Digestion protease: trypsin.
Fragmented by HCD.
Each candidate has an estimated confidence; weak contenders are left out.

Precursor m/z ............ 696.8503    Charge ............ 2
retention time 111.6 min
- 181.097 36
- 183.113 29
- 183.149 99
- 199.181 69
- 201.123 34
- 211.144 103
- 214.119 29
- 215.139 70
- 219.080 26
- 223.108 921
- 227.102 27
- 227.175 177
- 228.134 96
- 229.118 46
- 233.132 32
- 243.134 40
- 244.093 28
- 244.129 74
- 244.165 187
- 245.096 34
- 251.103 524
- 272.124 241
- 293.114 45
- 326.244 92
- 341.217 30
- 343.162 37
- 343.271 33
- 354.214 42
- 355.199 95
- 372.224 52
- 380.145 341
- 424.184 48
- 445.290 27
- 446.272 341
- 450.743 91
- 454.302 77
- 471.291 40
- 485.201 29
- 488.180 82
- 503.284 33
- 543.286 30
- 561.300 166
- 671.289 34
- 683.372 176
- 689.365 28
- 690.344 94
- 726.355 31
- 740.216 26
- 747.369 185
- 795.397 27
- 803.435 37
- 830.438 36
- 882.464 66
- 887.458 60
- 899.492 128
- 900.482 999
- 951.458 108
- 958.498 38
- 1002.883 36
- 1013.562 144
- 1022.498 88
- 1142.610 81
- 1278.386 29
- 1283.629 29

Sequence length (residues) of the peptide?
It has 12 residues.

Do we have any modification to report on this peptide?
Yes, report deamidation on N8.

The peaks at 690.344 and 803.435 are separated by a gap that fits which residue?
Gap of 113.091 observed, consistent with residue mass 113.084 for leucine or isoleucine (L/I).

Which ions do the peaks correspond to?
y4+ 446.27, y5+ +N[Deamidated] 561.30, y6+ +E 690.34, y7+ +I 803.44, y8+ +P 900.48, y8++ 450.74, y9+ +L 1013.56, y10+ +E 1142.61, b2+ +SY 251.10, b3+ +E 380.15, y3-NH3+ 372.22, y5-H2O+ 543.29, y8-H2O+ 882.46, a2+ 223.11, internal-LP-CO 183.15, internal-LP 211.14, internal-TI 215.14, internal-EL 243.13, internal-YE 293.11

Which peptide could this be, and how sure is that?
1. SYELPIEN[Deamidated]GTIR, 99%

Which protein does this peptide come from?
Citrate synthase (gltA, Q8KBF3), residues 20 to 31.